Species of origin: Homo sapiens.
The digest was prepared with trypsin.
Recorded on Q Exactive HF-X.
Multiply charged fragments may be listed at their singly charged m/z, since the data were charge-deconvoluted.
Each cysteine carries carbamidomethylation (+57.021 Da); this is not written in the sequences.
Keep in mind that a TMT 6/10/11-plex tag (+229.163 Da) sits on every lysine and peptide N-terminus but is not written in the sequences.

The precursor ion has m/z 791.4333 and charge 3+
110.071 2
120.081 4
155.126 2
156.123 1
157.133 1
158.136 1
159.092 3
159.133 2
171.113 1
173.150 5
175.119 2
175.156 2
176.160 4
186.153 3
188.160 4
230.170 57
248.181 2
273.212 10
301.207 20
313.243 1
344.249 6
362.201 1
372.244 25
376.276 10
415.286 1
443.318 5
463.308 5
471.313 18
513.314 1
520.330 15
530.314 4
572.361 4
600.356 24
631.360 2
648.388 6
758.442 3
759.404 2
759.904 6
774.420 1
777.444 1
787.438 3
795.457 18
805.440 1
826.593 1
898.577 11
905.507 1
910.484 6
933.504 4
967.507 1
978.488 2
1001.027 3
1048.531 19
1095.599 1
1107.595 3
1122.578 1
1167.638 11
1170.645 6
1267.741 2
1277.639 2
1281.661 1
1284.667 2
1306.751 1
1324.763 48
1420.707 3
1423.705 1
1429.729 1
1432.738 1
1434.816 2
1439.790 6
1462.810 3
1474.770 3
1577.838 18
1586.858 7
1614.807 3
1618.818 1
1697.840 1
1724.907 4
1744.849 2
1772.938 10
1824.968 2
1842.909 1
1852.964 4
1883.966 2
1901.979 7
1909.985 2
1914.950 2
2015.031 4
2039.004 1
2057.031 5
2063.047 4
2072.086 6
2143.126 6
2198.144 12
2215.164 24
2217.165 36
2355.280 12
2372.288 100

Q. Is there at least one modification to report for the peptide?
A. No.

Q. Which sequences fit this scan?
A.
* AAVEWFDGKDFQGSK (99%)

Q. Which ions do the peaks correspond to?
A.
| m/z | ion |
|---|---|
| 376.276 | y1 |
| 463.308 | y2 |
| 520.330 | y3 |
| 648.388 | y4 |
| 795.457 | y5 |
| 910.484 | y6 |
| 1267.741 | y7 |
| 1324.763 | y8 |
| 1439.790 | y9 |
| 1586.858 | y10 |
| 1772.938 | y11 |
| 1901.979 | y12 |
| 1001.027 | y13++ |
| 2072.086 | y14 |
| 301.207 | b1 |
| 372.244 | b2 |
| 471.313 | b3 |
| 600.356 | b4 |
| 933.504 | b6 |
| 1048.531 | b7 |
| 1462.810 | b9 |
| 1577.838 | b10 |
| 1724.907 | b11 |
| 1852.964 | b12 |
| 1909.985 | b13 |
| 631.360 | y4-NH3 |
| 777.444 | y5-H2O |
| 1306.751 | y8-H2O |
| 1883.966 | y12-H2O |
| 273.212 | a1 |
| 344.249 | a2 |
| 443.318 | a3 |
| 572.361 | a4 |
| 905.507 | a6 |
| 1434.816 | a9 |
| 1824.968 | a12 |
| 2372.288 | prec |
| 171.113 | int(AV) |
| 415.286 | int(GK) |
| 530.314 | int(DGK) |
| 120.081 | immonium F |
| 159.092 | immonium W |
| 230.170 | whole tag |

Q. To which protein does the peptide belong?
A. RNA-binding protein EWS (EWSR1, Q01844), residues 425 to 439.

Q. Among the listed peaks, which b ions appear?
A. b1, b2, b3, b4, b6, b7, b9, b10, b11, b12 and b13.

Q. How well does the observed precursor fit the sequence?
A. Since the calculated m/z is 791.4333, the error works out to 0.0 ppm.

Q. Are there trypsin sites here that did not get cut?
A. The peptide has 1, after K9.